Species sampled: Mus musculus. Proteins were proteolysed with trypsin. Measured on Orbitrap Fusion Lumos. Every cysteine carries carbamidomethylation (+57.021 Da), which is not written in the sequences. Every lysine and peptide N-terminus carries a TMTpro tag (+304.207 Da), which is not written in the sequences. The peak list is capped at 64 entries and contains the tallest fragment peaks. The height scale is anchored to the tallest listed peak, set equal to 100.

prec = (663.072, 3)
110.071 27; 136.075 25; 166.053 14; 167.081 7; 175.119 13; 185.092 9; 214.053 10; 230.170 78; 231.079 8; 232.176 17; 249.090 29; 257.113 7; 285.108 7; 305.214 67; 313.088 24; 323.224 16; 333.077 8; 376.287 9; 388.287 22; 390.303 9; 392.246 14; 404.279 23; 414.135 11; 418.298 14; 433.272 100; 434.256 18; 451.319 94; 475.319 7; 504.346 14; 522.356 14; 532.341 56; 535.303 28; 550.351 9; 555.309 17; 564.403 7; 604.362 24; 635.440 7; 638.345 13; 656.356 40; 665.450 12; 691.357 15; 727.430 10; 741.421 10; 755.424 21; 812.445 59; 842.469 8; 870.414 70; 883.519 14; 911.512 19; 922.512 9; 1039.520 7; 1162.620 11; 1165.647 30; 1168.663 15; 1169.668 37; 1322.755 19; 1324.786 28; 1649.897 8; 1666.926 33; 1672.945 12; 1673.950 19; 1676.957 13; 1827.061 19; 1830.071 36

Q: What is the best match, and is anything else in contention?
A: LNKENDTLK, 99%

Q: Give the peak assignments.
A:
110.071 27 unknown; 136.075 25 unknown; 166.053 14 unknown; 167.081 7 unknown; 175.119 13 unknown; 185.092 9 unknown; 214.053 10 unknown; 230.170 78 unknown; 231.079 8 unknown; 232.176 17 unknown; 249.090 29 unknown; 257.113 7 unknown; 285.108 7 unknown; 305.214 67 whole tag; 313.088 24 unknown; 323.224 16 unknown; 333.077 8 unknown; 376.287 9 unknown; 388.287 22 unknown; 390.303 9 a(1); 392.246 14 unknown; 404.279 23 unknown; 414.135 11 unknown; 418.298 14 b(1); 433.272 100 unknown; 434.256 18 unknown; 451.319 94 y(1); 475.319 7 unknown; 504.346 14 a(2); 522.356 14 unknown; 532.341 56 b(2); 535.303 28 unknown; 550.351 9 unknown; 555.309 17 unknown; 564.403 7 y(2); 604.362 24 b(5)++; 635.440 7 unknown; 638.345 13 unknown; 656.356 40 unknown; 665.450 12 y(3); 691.357 15 unknown; 727.430 10 unknown; 741.421 10 unknown; 755.424 21 unknown; 812.445 59 unknown; 842.469 8 unknown; 870.414 70 unknown; 883.519 14 unknown; 911.512 19 unknown; 922.512 9 unknown; 1039.520 7 unknown; 1162.620 11 unknown; 1165.647 30 unknown; 1168.663 15 unknown; 1169.668 37 unknown; 1322.755 19 b(6); 1324.786 28 unknown; 1649.897 8 unknown; 1666.926 33 unknown; 1672.945 12 unknown; 1673.950 19 unknown; 1676.957 13 unknown; 1827.061 19 unknown; 1830.071 36 unknown

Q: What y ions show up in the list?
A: y1, y2 and y3.